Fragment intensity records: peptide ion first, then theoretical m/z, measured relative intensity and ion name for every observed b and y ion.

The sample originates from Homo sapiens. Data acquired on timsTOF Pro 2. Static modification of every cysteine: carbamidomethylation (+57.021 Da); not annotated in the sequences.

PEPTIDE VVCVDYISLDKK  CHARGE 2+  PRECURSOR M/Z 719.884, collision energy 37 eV
mz 359.175 abund 45 = b3
mz 503.319 abund 35 = y4
mz 573.270 abund 100 = b5
mz 590.351 abund 75 = y5
mz 703.435 abund 85 = y6
mz 736.333 abund 68 = b6
mz 849.417 abund 94 = b7
mz 866.498 abund 79 = y7
mz 936.450 abund 32 = b8
mz 981.525 abund 57 = y8
mz 1049.534 abund 7 = b9
mz 1080.594 abund 44 = y9
mz 1164.561 abund 43 = b10
mz 1240.624 abund 92 = y10
mz 1339.693 abund 48 = y11

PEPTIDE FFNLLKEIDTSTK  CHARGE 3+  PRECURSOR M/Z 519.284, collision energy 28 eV
mz 335.193 abund 39 = y3
mz 409.187 abund 51 = b3
mz 436.240 abund 66 = y4
mz 461.248 abund 53 = y8^2
mz 517.790 abund 86 = y9^2
mz 522.271 abund 46 = b4
mz 551.267 abund 74 = y5
mz 574.332 abund 78 = y10^2
mz 631.354 abund 68 = y11^2
mz 635.355 abund 41 = b5
mz 664.351 abund 77 = y6
mz 704.888 abund 100 = y12^2
mz 705.369 abund 56 = b12^2
mz 763.450 abund 43 = b6
mz 793.394 abund 89 = y7
mz 892.493 abund 38 = b7
mz 921.489 abund 45 = y8
mz 1034.573 abund 40 = y9

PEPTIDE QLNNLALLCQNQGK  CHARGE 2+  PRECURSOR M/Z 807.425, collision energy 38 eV
mz 332.193 abund 67 = y3
mz 356.193 abund 60 = b3
mz 446.236 abund 81 = y4
mz 470.236 abund 100 = b4
mz 574.294 abund 57 = y5
mz 583.320 abund 86 = b5
mz 734.325 abund 53 = y6
mz 767.441 abund 47 = b7
mz 847.409 abund 56 = y7
mz 880.525 abund 38 = b8
mz 960.493 abund 44 = y8
mz 1031.530 abund 86 = y9
mz 1144.614 abund 35 = y10
mz 1168.614 abund 19 = b10
mz 1258.657 abund 31 = y11
mz 1467.737 abund 15 = b13

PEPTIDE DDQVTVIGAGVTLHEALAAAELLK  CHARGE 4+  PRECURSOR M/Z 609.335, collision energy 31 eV
mz 260.197 abund 26 = y2
mz 359.120 abund 36 = b3
mz 373.281 abund 28 = y3
mz 414.763 abund 23 = y8^2
mz 458.188 abund 28 = b4
mz 502.324 abund 9 = y4
mz 559.236 abund 19 = b5
mz 573.361 abund 15 = y5
mz 583.332 abund 5 = y11^2
mz 639.874 abund 23 = y12^2
mz 644.398 abund 22 = y6
mz 658.304 abund 16 = b6
mz 690.398 abund 27 = y13^2
mz 715.435 abund 30 = y7
mz 739.932 abund 19 = y14^2
mz 768.443 abund 29 = y15^2
mz 771.388 abund 20 = b7
mz 803.962 abund 22 = y16^2
mz 828.410 abund 22 = b8
mz 832.473 abund 100 = y17^2
mz 889.015 abund 21 = y18^2
mz 899.556 abund 20 = y9
mz 938.549 abund 13 = y19^2
mz 1028.599 abund 2 = y10
mz 1038.607 abund 7 = y21^2
mz 1165.658 abund 2 = y11
mz 1278.742 abund 18 = y12

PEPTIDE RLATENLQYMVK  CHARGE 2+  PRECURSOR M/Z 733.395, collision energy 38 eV
mz 377.222 abund 100 = y3
mz 540.285 abund 69 = y4
mz 798.447 abund 31 = b7
mz 926.505 abund 53 = b8
mz 1024.513 abund 49 = y8
mz 1089.569 abund 87 = b9
mz 1125.561 abund 46 = y9
mz 1319.678 abund 94 = b11

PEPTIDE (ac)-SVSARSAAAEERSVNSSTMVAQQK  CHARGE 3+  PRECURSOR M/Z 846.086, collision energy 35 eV
mz 474.267 abund 10 = y4
mz 573.336 abund 39 = y5
mz 718.370 abund 48 = y13^2
mz 782.891 abund 49 = y14^2
mz 822.900 abund 46 = b16^2
mz 847.412 abund 100 = y15^2
mz 892.456 abund 27 = y8
mz 953.968 abund 48 = y18^2
mz 972.474 abund 30 = b10
mz 982.461 abund 38 = b19^2
mz 1031.995 abund 31 = b20^2
mz 1067.513 abund 29 = b21^2
mz 1195.572 abund 21 = b23^2

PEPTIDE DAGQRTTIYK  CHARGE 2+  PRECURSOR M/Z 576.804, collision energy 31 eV
mz 310.176 abund 23 = y2
mz 372.151 abund 29 = b4
mz 423.260 abund 14 = y3
mz 524.308 abund 8 = y4
mz 528.253 abund 21 = b5
mz 625.356 abund 14 = y5
mz 629.300 abund 17 = b6
mz 730.348 abund 44 = b7
mz 781.457 abund 12 = y6
mz 843.432 abund 90 = b8
mz 909.515 abund 12 = y7
mz 966.537 abund 30 = y8
mz 1006.495 abund 100 = b9

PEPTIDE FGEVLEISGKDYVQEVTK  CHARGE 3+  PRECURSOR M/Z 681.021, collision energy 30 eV
mz 205.097 abund 53 = b2
mz 248.160 abund 35 = y2
mz 334.140 abund 55 = b3
mz 347.229 abund 42 = y3
mz 433.208 abund 33 = b4
mz 476.271 abund 29 = y4
mz 491.248 abund 29 = y8^2
mz 546.292 abund 29 = b5
mz 583.806 abund 29 = y10^2
mz 588.301 abund 52 = b11^2
mz 604.330 abund 20 = y5
mz 627.322 abund 60 = y11^2
mz 669.832 abund 36 = b12^2
mz 675.335 abund 65 = b6
mz 683.864 abund 43 = y12^2
mz 703.398 abund 37 = y6
mz 719.367 abund 47 = b13^2
mz 748.386 abund 69 = y13^2
mz 783.396 abund 51 = b14^2
mz 788.419 abund 31 = b7
mz 804.928 abund 37 = y14^2
mz 854.462 abund 100 = y15^2
mz 866.462 abund 30 = y7
mz 875.451 abund 19 = b8
mz 897.451 abund 32 = b16^2
mz 918.983 abund 79 = y16^2
mz 947.494 abund 76 = y17^2
mz 947.975 abund 22 = b17^2
mz 981.489 abund 37 = y8
mz 1166.605 abund 11 = y10
mz 1175.594 abund 27 = b11
mz 1253.637 abund 20 = y11
mz 1338.658 abund 32 = b12

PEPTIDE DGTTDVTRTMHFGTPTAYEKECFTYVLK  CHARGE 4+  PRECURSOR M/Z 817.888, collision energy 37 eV
mz 274.103 abund 81 = b3
mz 359.265 abund 90 = y3
mz 490.178 abund 59 = b5
mz 530.263 abund 54 = y8^2
mz 589.246 abund 43 = b6
mz 594.310 abund 15 = y9^2
mz 608.275 abund 63 = b11^2
mz 623.376 abund 85 = y5
mz 681.809 abund 80 = b12^2
mz 710.320 abund 70 = b13^2
mz 760.844 abund 59 = b14^2
mz 770.445 abund 37 = y6
mz 874.932 abund 87 = y14^2
mz 895.412 abund 56 = b17^2
mz 925.456 abund 72 = y15^2
mz 930.475 abund 46 = y7
mz 976.944 abund 38 = b18^2
mz 1027.501 abund 67 = y17^2
mz 1059.518 abund 70 = y8
mz 1078.483 abund 61 = b10
mz 1096.030 abund 72 = y18^2
mz 1187.613 abund 56 = y9
mz 1212.074 abund 100 = y20^2

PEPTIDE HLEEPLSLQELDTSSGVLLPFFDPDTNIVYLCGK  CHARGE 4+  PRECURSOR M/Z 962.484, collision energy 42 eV
mz 364.165 abund 17 = y3
mz 477.249 abund 21 = y4
mz 509.235 abund 23 = b4
mz 524.277 abund 45 = b9^2
mz 588.798 abund 49 = b10^2
mz 606.288 abund 22 = b5
mz 640.312 abund 41 = y5
mz 640.321 abund 100 = y11^2
mz 645.340 abund 23 = b11^2
mz 697.835 abund 19 = y12^2
mz 702.854 abund 10 = b12^2
mz 719.372 abund 33 = b6
mz 739.381 abund 49 = y6
mz 753.378 abund 44 = b13^2
mz 771.369 abund 32 = y13^2
mz 806.404 abund 40 = b7
mz 852.465 abund 16 = y7
mz 868.921 abund 44 = b16^2
mz 893.429 abund 31 = y15^2
mz 918.455 abund 43 = b17^2
mz 919.488 abund 37 = b8
mz 949.971 abund 34 = y16^2
mz 966.508 abund 24 = y8
mz 974.997 abund 42 = b18^2
mz 1006.514 abund 37 = y17^2
mz 1031.539 abund 49 = b19^2
mz 1047.547 abund 18 = b9
mz 1056.048 abund 40 = y18^2
mz 1067.555 abund 35 = y9
mz 1084.558 abund 34 = y19^2
mz 1171.590 abund 33 = y21^2
mz 1176.589 abund 41 = b10
mz 1182.582 abund 12 = y10
mz 1279.628 abund 19 = y23^2
mz 1279.635 abund 38 = y11
mz 1284.647 abund 32 = b23^2
mz 1289.674 abund 41 = b11
mz 1394.662 abund 16 = y12
mz 1404.701 abund 29 = b12
mz 1541.730 abund 17 = y13

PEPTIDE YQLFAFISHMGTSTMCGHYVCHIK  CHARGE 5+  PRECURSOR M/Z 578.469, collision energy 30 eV
mz 292.129 abund 74 = b2
mz 405.213 abund 74 = b3
mz 507.253 abund 71 = y8^2
mz 557.286 abund 36 = y4
mz 587.268 abund 100 = y9^2
mz 652.788 abund 95 = y10^2
mz 698.840 abund 90 = b12^2
mz 703.312 abund 55 = y11^2
mz 746.828 abund 82 = y12^2
mz 770.387 abund 27 = b6
mz 956.477 abund 67 = y7
mz 1013.499 abund 9 = y8
mz 1173.529 abund 61 = y9

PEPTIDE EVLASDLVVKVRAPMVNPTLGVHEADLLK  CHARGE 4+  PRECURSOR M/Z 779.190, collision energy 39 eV
mz 229.118 abund 100 = b2
mz 342.202 abund 28 = b3
mz 373.281 abund 31 = y3
mz 413.239 abund 51 = b4
mz 559.345 abund 48 = y5
mz 615.298 abund 41 = b6
mz 646.864 abund 37 = y12^2
mz 688.388 abund 44 = y6
mz 703.886 abund 51 = y13^2
mz 825.446 abund 19 = y7
mz 902.985 abund 86 = y17^2
mz 911.516 abund 25 = b17^2
mz 924.515 abund 37 = y8
mz 981.536 abund 37 = y9
mz 1030.570 abund 56 = y19^2
mz 1094.617 abund 16 = y10
mz 1095.619 abund 12 = b21^2
mz 1144.151 abund 41 = y21^2
mz 1145.154 abund 44 = b22^2
mz 1193.686 abund 41 = y22^2
mz 1292.721 abund 28 = y12

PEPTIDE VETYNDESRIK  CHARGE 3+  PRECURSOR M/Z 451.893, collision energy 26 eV
mz 229.118 abund 40 = b2
mz 330.166 abund 57 = b3
mz 374.203 abund 45 = y6^2
mz 416.298 abund 12 = y3
mz 431.225 abund 100 = y7^2
mz 503.330 abund 63 = y4
mz 512.757 abund 53 = y8^2
mz 563.280 abund 77 = y9^2
mz 627.802 abund 39 = y10^2
mz 632.373 abund 78 = y5
mz 747.400 abund 49 = y6
mz 861.442 abund 63 = y7
mz 1024.506 abund 19 = y8
mz 1125.553 abund 21 = y9

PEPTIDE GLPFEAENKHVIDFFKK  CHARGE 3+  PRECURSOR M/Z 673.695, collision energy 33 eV
mz 415.234 abund 36 = b4
mz 422.276 abund 41 = y3
mz 517.295 abund 90 = y8^2
mz 562.280 abund 24 = b10^2
mz 569.345 abund 30 = y4
mz 611.814 abund 85 = b11^2
mz 615.314 abund 59 = b6
mz 638.364 abund 46 = y10^2
mz 684.372 abund 42 = y5
mz 725.870 abund 29 = b13^2
mz 738.404 abund 67 = y12^2
mz 744.356 abund 22 = b7
mz 797.456 abund 44 = y6
mz 799.404 abund 50 = b14^2
mz 802.925 abund 100 = y13^2
mz 876.459 abund 47 = y14^2
mz 896.524 abund 38 = y7
mz 924.986 abund 71 = y15^2
mz 1033.583 abund 29 = y8